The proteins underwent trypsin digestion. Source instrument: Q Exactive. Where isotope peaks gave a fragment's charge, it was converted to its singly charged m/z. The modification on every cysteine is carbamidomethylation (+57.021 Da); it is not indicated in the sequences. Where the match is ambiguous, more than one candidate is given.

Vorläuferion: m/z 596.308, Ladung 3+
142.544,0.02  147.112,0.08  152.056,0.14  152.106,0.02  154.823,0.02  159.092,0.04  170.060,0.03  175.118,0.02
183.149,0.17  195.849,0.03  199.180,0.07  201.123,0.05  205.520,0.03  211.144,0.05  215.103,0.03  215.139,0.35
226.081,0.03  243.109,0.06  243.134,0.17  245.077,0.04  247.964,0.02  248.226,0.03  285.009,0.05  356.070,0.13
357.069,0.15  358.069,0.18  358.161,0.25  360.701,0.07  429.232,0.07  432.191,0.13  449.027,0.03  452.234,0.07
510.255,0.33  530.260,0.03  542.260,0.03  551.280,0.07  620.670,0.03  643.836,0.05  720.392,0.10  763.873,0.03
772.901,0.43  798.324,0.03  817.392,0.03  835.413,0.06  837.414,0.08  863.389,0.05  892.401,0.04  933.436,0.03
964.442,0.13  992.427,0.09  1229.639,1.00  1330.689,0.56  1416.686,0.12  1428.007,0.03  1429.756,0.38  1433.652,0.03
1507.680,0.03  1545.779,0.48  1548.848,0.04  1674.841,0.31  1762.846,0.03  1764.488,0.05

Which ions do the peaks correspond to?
{"147.112": "y1", "183.149": "PI-CO internal", "201.123": "VT internal", "211.144": "PI internal", "215.103": "DV internal", "215.139": "a2", "243.134": "b2", "245.077": "ED internal", "358.161": "b3", "360.701": "y5 2+", "510.255": "y8 2+", "720.392": "y5", "772.901": "y13 2+", "835.413": "y6", "837.414": "y14 2+", "1229.639": "y10", "1330.689": "y11", "1429.756": "y12"}

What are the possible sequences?
  IEDVTPIPSDCTRRK (99%)